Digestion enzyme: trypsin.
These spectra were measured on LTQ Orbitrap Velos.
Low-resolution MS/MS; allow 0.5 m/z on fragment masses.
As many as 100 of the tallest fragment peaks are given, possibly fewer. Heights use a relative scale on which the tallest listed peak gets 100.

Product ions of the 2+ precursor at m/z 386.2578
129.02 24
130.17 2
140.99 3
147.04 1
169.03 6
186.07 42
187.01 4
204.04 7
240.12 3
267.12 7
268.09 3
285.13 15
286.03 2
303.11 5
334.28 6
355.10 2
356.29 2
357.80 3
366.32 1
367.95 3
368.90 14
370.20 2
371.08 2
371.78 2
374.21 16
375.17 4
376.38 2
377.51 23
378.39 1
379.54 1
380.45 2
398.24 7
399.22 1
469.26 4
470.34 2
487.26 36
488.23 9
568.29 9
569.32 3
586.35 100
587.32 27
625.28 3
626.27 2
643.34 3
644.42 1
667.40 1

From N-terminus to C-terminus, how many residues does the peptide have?
Number of residues: 8.

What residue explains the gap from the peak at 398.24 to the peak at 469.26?
A gap of 71.02 fits alanine (A), residue mass 71.04.

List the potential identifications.
GKVLAVGK
Match probability: 0.99

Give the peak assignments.
129.02 = y1-H2O, 147.04 = y1, 169.03 = b2-NH3, 186.07 = b2, 204.04 = y2, 267.12 = b3-H2O, 285.13 = b3, 303.11 = y3, 357.80 = y7++, 370.20 = a4, 374.21 = y4, 375.17 = y4 M+1, 377.51 = precursor-H2O++, 398.24 = b4, 399.22 = b4 M+1, 469.26 = b5, 487.26 = y5, 488.23 = y5 M+1, 568.29 = b6, 586.35 = y6, 587.32 = y6 M+1, 625.28 = b7, 626.27 = b7 M+1

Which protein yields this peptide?
Co-chaperonin GroES 1 (groES1, Q9KNR6), residues 38 to 45.

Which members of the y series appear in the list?
y1, y2, y3, y4, y5, y6 and y7.

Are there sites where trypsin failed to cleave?
Missed sites: 1, after K2.